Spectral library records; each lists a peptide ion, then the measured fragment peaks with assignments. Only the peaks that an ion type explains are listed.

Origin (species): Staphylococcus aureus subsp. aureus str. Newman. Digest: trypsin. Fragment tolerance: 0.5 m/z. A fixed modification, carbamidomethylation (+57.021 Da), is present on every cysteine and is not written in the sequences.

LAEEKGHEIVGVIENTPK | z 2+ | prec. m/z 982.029
(571.30 174) <b5+>
(610.36 194) <b6-H2O+>
(628.33 169) <b6+>
(701.46 334) <y6+>
(761.16 538) <y14++>
(765.41 332) <b7+>
(857.59 875) <y8+>
(858.54 303) <y8+ iso1>
(860.58 268) <b16++>
(877.47 172) <b8-NH3+>
(881.26 290) <y16-H2O++>
(890.10 213) <y16++>
(894.51 421) <b8+>
(938.69 255) <y9-H2O+>
(956.60 639) <y9+>
(957.62 350) <y9+ iso1>
(1007.57 380) <b9+>
(1008.51 273) <b9+ iso1>
(1069.74 517) <y10+>
(1106.68 767) <b10+>
(1107.65 304) <b10+ iso1>
(1198.77 372) <y11+>
(1199.80 192) <y11+ iso1>
(1262.83 609) <b12+>
(1263.88 341) <b12+ iso1>
(1335.88 373) <y12+>
(1375.82 646) <b13+>
(1376.97 250) <b13+ iso1>
(1392.82 999) <y13+>
(1393.94 557) <y13+ iso1>
(1504.87 312) <b14+>
(1505.88 280) <b14+ iso1>
(1618.98 182) <b15+>
(1720.06 318) <b16+>
(1720.95 279) <b16+ iso1>
ID confidence: firm, 99%

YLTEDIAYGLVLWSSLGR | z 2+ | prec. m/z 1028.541
(432.33 100) <y4+>
(519.28 198) <y5+>
(705.44 645) <y6+>
(717.37 93) <b6-H2O+>
(735.51 70) <b6+>
(788.48 94) <b7-H2O+>
(806.44 137) <b7+>
(818.49 917) <y7+>
(917.59 495) <y8+>
(918.58 76) <y8+ iso1>
(951.52 150) <b8-H2O+>
(969.48 159) <b8+>
(1087.69 999) <y10+>
(1139.74 190) <b10+>
(1238.76 286) <b11+>
(1250.79 744) <y11+>
(1251.87 75) <y11+ iso1>
(1321.80 610) <y12+>
(1322.82 80) <y12+ iso1>
(1333.77 80) <b12-H2O+>
(1351.81 239) <b12+>
(1434.94 156) <y13+>
(1537.93 115) <b13+>
(1624.94 96) <b14+>
ID confidence: firm, 99%

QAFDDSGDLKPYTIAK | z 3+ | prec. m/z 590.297
(330.25 58) <b3-NH3+>
(410.87 82) <y7++>
(444.24 126) <b4-H2O+>
(467.36 594) <y8++>
(524.03 731) <y14+++>
(553.34 180) <y10++>
(559.23 255) <b5-H2O+>
(578.51 282) <y5-NH3+ or b11-H2O++>
(596.84 346) <y11++>
(645.43 50) <y12-H2O++>
(654.49 615) <y12++>
(692.46 812) <y6+>
(693.42 72) <y6+ iso1>
(703.10 129) <y13-H2O++ or b7-H2O+>
(712.04 999) <y13++>
(767.40 56) <b14-H2O++>
(785.54 688) <y14++>
(802.95 72) <b15-H2O++>
(931.46 210) <b9-H2O+>
(932.42 57) <b9-H2O+ iso1>
ID confidence: firm, 99%

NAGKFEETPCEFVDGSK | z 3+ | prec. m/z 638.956
(439.34 64) <b8++>
(505.27 40) <y5+>
(519.88 999) <y9++>
(568.03 42) <b10++>
(570.42 85) <y10++>
(652.33 87) <y6+>
(705.84 39) <b12++>
(776.55 52) <b7+>
(781.55 68) <y7+>
(856.70 183) <y15-H2O++>
(865.65 402) <y15++>
(877.48 268) <b8+>
(878.53 93) <b8+ iso1>
(901.22 45) <y16++>
(941.63 30) <y8+>
(1038.56 145) <y9+>
(1039.56 45) <y9+ iso1>
ID confidence: firm, 99%